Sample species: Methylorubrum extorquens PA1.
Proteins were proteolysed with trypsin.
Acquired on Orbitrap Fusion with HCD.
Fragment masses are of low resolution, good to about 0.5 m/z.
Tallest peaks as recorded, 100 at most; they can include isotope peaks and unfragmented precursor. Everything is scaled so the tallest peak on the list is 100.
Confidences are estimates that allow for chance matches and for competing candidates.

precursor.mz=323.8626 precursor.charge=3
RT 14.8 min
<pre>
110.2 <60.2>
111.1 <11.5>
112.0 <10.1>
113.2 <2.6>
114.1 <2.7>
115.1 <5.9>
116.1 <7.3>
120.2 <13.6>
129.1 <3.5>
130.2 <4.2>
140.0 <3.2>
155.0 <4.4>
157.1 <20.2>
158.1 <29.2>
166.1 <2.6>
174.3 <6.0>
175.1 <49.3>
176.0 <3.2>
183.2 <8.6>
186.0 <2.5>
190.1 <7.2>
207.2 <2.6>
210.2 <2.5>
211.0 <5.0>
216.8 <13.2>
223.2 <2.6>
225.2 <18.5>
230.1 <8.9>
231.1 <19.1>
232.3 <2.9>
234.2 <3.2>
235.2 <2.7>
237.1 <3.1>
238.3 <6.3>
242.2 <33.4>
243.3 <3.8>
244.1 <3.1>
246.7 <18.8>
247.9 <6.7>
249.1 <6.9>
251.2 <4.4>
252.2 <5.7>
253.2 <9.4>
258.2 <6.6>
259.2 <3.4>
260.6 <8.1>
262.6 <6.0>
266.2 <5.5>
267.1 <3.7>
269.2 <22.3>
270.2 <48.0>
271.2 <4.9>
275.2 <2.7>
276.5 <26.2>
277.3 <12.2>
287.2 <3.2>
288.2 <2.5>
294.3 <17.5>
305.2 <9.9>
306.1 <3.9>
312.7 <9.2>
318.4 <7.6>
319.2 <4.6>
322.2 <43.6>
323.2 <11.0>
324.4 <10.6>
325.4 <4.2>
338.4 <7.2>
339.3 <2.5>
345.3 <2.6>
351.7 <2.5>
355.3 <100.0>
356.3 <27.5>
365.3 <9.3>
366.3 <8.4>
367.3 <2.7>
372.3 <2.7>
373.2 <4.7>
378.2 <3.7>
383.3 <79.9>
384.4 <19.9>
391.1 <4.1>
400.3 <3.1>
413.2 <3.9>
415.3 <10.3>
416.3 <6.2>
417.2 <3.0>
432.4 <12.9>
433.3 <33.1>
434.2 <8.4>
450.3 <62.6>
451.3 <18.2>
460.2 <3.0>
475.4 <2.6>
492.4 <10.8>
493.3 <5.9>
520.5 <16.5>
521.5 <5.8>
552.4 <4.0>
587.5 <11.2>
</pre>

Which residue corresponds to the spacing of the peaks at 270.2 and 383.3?
With a residue mass of 113.1, leucine or isoleucine (L/I) matches the gap of 113.1.

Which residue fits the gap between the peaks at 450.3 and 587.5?
Here the gap is 137.2, a match for histidine (H) with its residue mass of 137.1.

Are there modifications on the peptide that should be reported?
No, none to report.

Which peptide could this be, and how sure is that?
1) RLLHQFR	90%

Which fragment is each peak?
110.2 imm. H
120.2 imm. F
129.1 a(1)
157.1 y(1)-H2O
175.1 y(1)
242.2 a(2)
253.2 b(2)-NH3
270.2 b(2)
294.3 y(4)++
305.2 y(2)-NH3
355.3 a(3)
365.3 b(3)-H2O
383.3 b(3)
384.4 b(3) 13C
450.3 y(3)
451.3 y(3) 13C
520.5 b(4)
521.5 b(4) 13C
587.5 y(4)

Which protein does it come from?
Inosine-5'-monophosphate dehydrogenase (guaB, A0A1S1P243), residues 181 to 187.

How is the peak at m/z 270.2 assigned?
That's b(2) at m/z 270.2, in other words the first 2 residues (RL), charge 1+.

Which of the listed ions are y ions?
y1, y3 and y4.